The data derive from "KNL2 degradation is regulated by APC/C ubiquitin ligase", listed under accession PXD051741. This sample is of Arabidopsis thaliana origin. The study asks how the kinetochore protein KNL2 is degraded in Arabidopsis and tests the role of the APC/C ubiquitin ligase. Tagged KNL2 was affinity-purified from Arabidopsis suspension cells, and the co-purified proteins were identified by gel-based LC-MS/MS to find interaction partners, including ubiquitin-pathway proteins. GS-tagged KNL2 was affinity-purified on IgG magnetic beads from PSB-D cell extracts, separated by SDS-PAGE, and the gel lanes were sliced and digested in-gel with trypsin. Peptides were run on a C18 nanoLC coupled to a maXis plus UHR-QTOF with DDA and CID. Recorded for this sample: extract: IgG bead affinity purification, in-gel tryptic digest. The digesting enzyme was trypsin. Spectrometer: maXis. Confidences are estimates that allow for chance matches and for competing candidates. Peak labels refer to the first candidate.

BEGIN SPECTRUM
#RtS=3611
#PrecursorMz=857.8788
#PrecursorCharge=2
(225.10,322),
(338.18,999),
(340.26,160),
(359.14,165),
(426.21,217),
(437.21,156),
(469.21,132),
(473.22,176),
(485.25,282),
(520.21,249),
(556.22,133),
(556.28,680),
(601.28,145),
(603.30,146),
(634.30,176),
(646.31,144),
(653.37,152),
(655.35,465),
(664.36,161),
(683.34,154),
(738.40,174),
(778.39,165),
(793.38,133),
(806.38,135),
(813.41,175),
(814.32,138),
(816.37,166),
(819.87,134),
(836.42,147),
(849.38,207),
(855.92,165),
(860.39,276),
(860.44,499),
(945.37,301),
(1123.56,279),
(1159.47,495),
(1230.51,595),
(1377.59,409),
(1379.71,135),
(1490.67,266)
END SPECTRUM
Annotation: 437.21 -> y3 +FDR, 814.32 -> y6 +FDD, 945.37 -> y7 +M, 1159.47 -> y9 +VN[Deamidated], 1230.51 -> y10 +A, 1377.59 -> y11 +F, 1490.67 -> y12 +I, 225.10 -> b2 +SH, 338.18 -> b3 +I, 485.25 -> b4 +F, 556.28 -> b5 +A, 655.35 -> b6 +V, 849.38 -> prec-NH3++
Possible sequences: {"SHIFAVN[Deamidated]MFDDFDR": "98%"}
Modified residues: deamidation on N7 | Molecular formula: C77H107N19O24S | Theoretical neutral mass: 1713.7457 Da | Cleavages seen: 8 of 13 | Measured neutral mass: 1713.743 Da